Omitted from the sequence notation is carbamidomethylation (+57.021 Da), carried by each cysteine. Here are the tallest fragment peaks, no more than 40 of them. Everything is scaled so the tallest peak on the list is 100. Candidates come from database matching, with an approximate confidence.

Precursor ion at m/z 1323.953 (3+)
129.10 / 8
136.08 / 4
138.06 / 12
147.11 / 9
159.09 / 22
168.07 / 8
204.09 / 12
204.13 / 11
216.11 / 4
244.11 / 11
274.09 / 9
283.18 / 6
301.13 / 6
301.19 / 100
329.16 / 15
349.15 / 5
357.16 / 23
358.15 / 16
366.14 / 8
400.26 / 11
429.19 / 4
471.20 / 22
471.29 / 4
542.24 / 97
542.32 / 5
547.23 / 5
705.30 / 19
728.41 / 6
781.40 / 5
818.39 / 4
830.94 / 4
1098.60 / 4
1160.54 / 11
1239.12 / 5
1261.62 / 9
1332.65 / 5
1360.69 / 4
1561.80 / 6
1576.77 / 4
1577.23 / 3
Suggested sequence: [Acetyl]-AGWNAYIDNLM[Oxidation]ADGTCQDAAIVGYKDSPSVWAAVPGK, good
Modifications: acetylation on the N-terminus and oxidation on M11
Formula: C175H261N45O57S2
Matched intensity: 84%
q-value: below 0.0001
Source protein: Profilin-1 (PFN1, P07737)
Neutral mass: 3968.837 Da
Fragment annotation: y_3 at 301.19 | b_5 at 542.24 | b_3 at 357.16 | imm. W at 159.09 | b_4 at 471.20 | b_6 at 705.30 | internal GWN at 358.15 | a_3 at 329.16 | internal GW at 244.11 | y_2 at 204.13 | y_4 at 400.26 | b_10 at 1160.54 | y_1 at 147.11 | y_1-H2O at 129.10 | internal WN at 301.13 | y_3-H2O at 283.18 | y_15 at 1561.80 | y_7 at 728.41 | y_15²⁺ at 781.40 | y_24²⁺ at 1239.12 | internal NAY at 349.15 | y_11 at 1098.60 | imm. Y at 136.08 | internal GWNA at 429.19 | y_5 at 471.29 | b_7 at 818.39 | y_16²⁺ at 830.94 | internal GW-CO at 216.11

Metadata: Origin (species): Homo sapiens. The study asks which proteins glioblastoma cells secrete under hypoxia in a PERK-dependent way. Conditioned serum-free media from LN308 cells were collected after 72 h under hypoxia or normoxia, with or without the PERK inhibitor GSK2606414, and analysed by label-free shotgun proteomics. Experimental condition: strain: LN308 glioblastoma cell line; material: conditioned medium (secretome); medium: serum-free DMEM; extract: ethanol-precipitated proteins, tryptic digest. Proteolytic enzyme: trypsin. Run on Q Exactive, fragmented with HCD.